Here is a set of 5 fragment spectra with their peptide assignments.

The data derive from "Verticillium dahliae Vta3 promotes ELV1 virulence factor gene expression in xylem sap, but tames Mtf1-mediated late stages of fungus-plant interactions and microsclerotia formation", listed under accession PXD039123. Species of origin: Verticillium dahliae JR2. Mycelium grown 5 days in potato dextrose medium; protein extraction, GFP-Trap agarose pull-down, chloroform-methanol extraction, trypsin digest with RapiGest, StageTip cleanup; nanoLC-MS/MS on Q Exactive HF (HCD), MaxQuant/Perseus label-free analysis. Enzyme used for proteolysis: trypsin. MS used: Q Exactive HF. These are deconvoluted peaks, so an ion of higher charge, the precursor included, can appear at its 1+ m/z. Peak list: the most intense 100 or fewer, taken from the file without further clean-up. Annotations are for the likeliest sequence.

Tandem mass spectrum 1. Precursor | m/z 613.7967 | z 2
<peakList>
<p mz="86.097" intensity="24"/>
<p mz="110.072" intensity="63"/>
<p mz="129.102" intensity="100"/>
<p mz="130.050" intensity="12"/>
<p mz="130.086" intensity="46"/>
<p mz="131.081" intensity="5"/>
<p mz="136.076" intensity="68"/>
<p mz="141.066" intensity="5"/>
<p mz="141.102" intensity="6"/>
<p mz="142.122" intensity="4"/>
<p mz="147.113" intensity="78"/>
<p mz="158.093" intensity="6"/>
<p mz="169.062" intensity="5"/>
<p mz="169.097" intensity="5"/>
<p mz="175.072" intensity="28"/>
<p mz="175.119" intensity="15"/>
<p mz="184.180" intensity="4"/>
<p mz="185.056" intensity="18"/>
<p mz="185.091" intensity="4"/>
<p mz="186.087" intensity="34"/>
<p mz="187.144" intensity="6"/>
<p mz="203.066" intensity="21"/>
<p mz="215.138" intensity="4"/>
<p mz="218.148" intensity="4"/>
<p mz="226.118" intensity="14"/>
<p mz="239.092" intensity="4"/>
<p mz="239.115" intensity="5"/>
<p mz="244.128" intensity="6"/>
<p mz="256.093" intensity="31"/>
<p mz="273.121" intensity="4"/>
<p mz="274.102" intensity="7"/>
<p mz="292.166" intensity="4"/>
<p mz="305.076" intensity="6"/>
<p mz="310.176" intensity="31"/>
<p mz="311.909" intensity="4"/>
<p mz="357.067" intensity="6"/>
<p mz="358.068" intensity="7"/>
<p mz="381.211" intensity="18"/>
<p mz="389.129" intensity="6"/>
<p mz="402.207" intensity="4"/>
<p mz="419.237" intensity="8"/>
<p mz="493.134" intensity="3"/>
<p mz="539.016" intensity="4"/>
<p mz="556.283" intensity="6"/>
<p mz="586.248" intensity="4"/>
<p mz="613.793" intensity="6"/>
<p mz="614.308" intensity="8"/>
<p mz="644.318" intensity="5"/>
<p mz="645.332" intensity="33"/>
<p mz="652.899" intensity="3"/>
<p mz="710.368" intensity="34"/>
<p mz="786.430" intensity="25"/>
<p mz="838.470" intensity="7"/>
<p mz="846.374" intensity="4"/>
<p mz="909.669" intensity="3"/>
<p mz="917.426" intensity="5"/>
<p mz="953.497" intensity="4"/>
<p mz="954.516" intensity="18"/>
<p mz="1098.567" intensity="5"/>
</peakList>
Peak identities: 86.10 is imm(L/I), 129.10 is y1-H2O, 130.09 is y1-NH3, 136.08 is imm(Y), 147.11 is y1, 175.07 is a2, 185.06 is b2-H2O, 203.07 is b2, 244.13 is internal DK, 256.09 is b3-H2O, 274.10 is b3, 292.17 is y2-H2O, 310.18 is y2, 381.21 is y3, 389.13 is b4, 556.28 is y10(2+), 586.25 is b6-H2O, 613.79 is prec(2+), 710.37 is y6, 838.47 is y7, 846.37 is b8, 917.43 is b9, 953.50 is y8
ID: DSADKSLEAYK, 0.99

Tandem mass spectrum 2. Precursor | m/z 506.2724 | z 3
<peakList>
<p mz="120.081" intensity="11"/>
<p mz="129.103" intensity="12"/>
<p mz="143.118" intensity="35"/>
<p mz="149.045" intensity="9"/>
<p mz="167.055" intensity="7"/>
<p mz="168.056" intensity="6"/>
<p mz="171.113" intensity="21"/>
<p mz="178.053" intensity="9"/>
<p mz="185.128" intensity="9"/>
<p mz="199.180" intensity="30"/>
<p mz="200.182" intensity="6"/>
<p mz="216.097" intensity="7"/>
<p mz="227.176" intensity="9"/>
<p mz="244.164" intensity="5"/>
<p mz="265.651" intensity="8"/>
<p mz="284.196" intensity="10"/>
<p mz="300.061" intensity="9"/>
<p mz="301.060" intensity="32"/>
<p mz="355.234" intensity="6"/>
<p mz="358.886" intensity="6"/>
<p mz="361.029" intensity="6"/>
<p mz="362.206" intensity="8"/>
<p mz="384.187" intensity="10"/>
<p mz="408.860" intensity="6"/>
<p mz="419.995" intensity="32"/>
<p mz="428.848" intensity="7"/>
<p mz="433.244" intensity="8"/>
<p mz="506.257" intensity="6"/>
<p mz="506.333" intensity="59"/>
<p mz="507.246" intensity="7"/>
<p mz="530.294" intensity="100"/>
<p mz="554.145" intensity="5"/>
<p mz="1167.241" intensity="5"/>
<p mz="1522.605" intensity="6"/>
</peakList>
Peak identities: 120.08 is imm(F), 129.10 is y1-H2O, 143.12 is a2, 171.11 is b2, 185.13 is internal IA, 216.10 is internal SQ, 265.65 is y5(2+), 284.20 is b3, 355.23 is b4, 362.21 is y3, 384.19 is internal PASQ, 433.24 is y4, 530.29 is y5
ID: AVIAFDQEIPASQK, 0.90

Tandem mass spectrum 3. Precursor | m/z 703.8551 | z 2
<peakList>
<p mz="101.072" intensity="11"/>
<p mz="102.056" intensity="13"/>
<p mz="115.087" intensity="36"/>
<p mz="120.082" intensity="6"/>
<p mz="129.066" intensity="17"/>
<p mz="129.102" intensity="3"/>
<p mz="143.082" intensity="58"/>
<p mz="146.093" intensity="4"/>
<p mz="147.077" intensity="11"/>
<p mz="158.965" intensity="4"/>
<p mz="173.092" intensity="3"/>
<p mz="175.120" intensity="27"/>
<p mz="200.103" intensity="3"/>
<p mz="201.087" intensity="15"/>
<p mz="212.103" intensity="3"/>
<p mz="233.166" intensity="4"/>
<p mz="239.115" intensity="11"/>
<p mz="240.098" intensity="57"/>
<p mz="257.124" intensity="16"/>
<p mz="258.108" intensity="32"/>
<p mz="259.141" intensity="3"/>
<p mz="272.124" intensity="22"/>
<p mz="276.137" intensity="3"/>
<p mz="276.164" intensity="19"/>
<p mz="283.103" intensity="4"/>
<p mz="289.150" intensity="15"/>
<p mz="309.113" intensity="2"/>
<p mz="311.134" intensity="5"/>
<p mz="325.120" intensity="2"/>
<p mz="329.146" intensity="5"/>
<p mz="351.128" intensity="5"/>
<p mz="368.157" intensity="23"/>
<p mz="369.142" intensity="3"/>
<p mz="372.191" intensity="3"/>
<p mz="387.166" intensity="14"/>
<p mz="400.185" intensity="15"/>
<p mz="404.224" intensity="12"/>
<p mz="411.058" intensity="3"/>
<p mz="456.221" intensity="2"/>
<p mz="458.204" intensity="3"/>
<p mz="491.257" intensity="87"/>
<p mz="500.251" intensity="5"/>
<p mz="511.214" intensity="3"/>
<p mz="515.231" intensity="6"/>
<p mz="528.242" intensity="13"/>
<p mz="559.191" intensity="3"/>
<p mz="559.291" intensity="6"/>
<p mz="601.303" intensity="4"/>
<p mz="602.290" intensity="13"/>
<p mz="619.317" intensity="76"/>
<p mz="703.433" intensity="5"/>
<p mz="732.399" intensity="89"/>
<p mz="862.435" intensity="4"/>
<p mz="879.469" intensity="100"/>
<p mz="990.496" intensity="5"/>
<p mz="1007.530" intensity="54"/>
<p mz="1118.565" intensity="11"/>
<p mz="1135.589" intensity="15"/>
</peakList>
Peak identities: 101.07 is imm(Q), 102.06 is imm(E), 115.09 is a2, 120.08 is imm(F), 143.08 is b2, 173.09 is internal AE-CO, 175.12 is y1, 201.09 is internal AE, 240.10 is internal EQ-H2O, 257.12 is internal QQ, 258.11 is internal EQ, 259.14 is y2-NH3, 272.12 is b3, 276.14 is internal QF, 276.16 is y2, 311.13 is internal AEQ-H2O, 329.15 is internal AEQ, 372.19 is a4, 400.19 is b4, 404.22 is y3, 491.26 is y4, 500.25 is a5, 511.21 is b5-NH3, 528.24 is b5, 559.29 is y9-H2O(2+), 601.30 is y5-H2O, 602.29 is y5-NH3, 619.32 is y5, 732.40 is y6, 862.44 is y7-NH3, 879.47 is y7, 990.50 is y8-NH3, 1007.53 is y8, 1118.57 is y9-NH3, 1135.59 is y9
ID: AAEQQFLQSQTR, 0.99

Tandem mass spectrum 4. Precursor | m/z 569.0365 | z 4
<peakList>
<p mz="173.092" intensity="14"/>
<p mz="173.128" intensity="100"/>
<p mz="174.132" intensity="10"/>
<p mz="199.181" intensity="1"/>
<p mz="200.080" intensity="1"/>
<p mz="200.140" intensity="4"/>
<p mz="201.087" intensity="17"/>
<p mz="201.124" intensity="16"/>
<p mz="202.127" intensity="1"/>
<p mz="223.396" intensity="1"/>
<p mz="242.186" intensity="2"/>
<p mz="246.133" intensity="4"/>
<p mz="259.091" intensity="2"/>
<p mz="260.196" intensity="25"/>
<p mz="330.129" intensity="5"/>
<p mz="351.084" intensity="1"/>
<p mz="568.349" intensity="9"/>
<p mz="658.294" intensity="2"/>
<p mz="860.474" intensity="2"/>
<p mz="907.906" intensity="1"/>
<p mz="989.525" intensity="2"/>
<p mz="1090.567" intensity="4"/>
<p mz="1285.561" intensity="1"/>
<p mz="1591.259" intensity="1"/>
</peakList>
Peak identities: 173.09 is internal AE-CO, 173.13 is a2, 174.13 is a2 13C, 200.14 is internal AK, 201.09 is internal AE, 201.12 is b2, 202.13 is b2 13C, 242.19 is y2-H2O, 259.09 is internal EE, 260.20 is y2, 330.13 is internal AEE, 860.47 is y7, 989.53 is y8, 1090.57 is y9
ID: TVAEEAKETSHTELTRDDLK, 0.90

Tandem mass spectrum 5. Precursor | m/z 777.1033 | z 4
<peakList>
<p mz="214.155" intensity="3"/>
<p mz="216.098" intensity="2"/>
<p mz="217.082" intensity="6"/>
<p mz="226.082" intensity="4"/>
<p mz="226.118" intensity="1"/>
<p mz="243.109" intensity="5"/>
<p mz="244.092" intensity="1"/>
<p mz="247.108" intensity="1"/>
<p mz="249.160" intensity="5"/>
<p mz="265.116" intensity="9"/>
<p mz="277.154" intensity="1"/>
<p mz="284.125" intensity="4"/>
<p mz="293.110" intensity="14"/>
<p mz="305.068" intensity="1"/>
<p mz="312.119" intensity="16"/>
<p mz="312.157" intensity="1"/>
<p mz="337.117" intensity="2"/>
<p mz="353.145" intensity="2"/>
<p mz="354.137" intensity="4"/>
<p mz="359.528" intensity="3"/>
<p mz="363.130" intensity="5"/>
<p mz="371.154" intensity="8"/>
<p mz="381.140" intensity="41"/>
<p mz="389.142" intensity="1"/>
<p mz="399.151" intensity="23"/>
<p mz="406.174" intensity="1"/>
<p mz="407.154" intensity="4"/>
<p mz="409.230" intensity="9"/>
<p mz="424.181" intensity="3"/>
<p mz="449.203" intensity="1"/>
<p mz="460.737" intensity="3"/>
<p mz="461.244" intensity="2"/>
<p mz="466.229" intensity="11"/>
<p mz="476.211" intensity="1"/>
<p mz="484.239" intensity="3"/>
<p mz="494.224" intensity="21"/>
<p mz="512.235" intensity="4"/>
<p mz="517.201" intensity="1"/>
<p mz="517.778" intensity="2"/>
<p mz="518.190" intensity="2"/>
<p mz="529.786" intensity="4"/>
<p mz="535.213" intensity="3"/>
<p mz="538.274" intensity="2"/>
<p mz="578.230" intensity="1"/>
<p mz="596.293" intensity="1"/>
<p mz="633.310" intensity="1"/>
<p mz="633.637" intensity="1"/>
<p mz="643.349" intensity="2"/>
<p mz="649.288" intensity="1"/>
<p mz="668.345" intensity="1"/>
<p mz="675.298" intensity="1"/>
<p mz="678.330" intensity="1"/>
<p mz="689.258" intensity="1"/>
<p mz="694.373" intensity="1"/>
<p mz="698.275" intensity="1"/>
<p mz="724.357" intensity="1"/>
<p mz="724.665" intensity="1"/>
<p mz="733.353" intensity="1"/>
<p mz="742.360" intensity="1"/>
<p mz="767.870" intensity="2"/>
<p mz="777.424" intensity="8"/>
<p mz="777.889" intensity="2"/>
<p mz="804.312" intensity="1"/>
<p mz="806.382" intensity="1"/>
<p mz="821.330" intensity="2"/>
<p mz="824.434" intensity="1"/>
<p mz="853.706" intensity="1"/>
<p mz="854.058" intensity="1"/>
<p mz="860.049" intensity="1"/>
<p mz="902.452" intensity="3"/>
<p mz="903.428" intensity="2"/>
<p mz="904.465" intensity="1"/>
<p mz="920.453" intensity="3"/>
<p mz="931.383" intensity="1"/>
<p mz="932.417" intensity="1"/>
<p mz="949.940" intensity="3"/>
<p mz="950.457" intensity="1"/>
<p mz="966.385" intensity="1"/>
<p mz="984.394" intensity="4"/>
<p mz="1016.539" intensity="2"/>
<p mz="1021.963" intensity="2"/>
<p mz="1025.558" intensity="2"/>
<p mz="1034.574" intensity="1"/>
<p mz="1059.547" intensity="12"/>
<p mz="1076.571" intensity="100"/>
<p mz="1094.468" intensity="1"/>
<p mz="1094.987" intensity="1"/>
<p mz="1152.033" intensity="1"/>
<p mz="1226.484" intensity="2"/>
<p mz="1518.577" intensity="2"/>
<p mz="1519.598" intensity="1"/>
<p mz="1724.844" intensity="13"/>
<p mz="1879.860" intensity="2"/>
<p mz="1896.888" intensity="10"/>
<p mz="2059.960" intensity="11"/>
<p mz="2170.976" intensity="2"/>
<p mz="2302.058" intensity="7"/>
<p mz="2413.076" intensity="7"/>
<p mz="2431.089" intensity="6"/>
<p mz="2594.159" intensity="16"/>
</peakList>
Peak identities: 216.10 is internal EN-CO, 217.08 is internal ES, 226.08 is internal EN-H2O, 243.11 is internal NQ, 244.09 is internal EN, 249.16 is internal LY-CO, 277.15 is internal LY, 284.13 is a3, 312.12 is b3, 359.53 is y8(3+), 371.15 is a4, 381.14 is b4-H2O, 389.14 is internal YEN-H2O, 399.15 is b4, 406.17 is internal NQY, 407.15 is internal YEN, 409.23 is y3, 449.20 is internal YGDL, 484.24 is a5, 494.22 is b5-H2O, 512.24 is b5, 529.79 is y8-H2O(2+), 535.21 is internal YENQ, 538.27 is y4, 668.35 is internal PRERE, 675.30 is b6, 694.37 is y5, 733.35 is y11-NH3(2+), 806.38 is y12(2+), 1021.96 is y16-NH3(2+), 1059.55 is y8-NH3, 1076.57 is y8, 1724.84 is y13, 1879.86 is y15-NH3, 1896.89 is y15, 2059.96 is y16, 2170.98 is y17-NH3, 2302.06 is y18, 2413.08 is y19-H2O, 2431.09 is y19, 2594.16 is y20
ID: (pyro)-QAESLYENQYGDLEQYDPREREPHR, 0.99